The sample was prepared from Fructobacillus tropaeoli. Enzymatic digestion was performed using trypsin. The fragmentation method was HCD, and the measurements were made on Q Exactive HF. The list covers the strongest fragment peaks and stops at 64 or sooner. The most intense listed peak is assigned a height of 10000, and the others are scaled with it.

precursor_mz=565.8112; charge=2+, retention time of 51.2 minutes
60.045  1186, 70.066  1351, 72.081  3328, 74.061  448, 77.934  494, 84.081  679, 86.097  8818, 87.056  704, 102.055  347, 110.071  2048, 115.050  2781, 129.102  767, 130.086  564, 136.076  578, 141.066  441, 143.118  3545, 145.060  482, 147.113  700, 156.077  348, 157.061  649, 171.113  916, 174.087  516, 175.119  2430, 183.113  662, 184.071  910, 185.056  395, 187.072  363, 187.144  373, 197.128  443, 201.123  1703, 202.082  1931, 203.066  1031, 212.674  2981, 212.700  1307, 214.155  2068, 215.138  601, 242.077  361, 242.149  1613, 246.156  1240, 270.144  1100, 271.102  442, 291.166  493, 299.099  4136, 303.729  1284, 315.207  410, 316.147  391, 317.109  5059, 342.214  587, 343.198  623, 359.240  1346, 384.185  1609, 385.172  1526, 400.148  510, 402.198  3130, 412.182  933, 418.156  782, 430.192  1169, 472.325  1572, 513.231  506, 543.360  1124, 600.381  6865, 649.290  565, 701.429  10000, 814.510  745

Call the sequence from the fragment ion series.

Precursor: m/z 565.8112; charge: 2+; neutral mass: 1129.608 Da.

Series: y; read from: C-terminus; start: water plus a proton (19.018):
y1 175.119: +156.101 = R
y2 246.156: +71.037 = A
y3 359.240: +113.084 = L/I
y4 472.325: +113.085 = L/I
y5 543.360: +71.035 = A
y6 600.381: +57.021 = G
y7 701.429: +101.048 = T
y8 814.510: +113.081 = L/I
Gap from the last y ion to MH+: 316.11 = a gap of unknown composition

For the b series, read from the N-terminus and start from a proton (1.007):
b? 115.050: +114.043 = perhaps N, or G + G
b? 202.082: +87.032 = S
b? 317.109: +115.027 = D
b? 430.192: +113.083 = L/I

These steps get as far as {114.043}SDLTGALLAR, leaving the gaps open. Any L could be I.

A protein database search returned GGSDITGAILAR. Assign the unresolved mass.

114.043 Da is GG, whose residues add up to 114.043.
The peptide's calculated mass is 1129.609 Da.

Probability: 0.99
Fragment matches: 175.119: y1, 246.156: y2, 359.240: y3, 472.325: y4, 543.360: y5, 600.381: y6, 701.429: y7, 814.510: y8, 115.050: b2, 202.082: b3, 317.109: b4, 430.192: b5, 342.214: y3-NH3, 184.071: b3-H2O, 299.099: b4-H2O, 412.182: b5-H2O, 513.231: b6-H2O, 87.056: a2, 174.087: a3, 402.198: a5, 145.060: internal GS, 185.056: internal SD-H2O, 187.144: internal IT-CO, 197.128: internal IT-H2O, 203.066: internal SD, 215.138: internal IT, 242.149: internal GAI, 343.198: internal ITGA, 60.045: imm S, 74.061: imm T, 86.097: imm L/I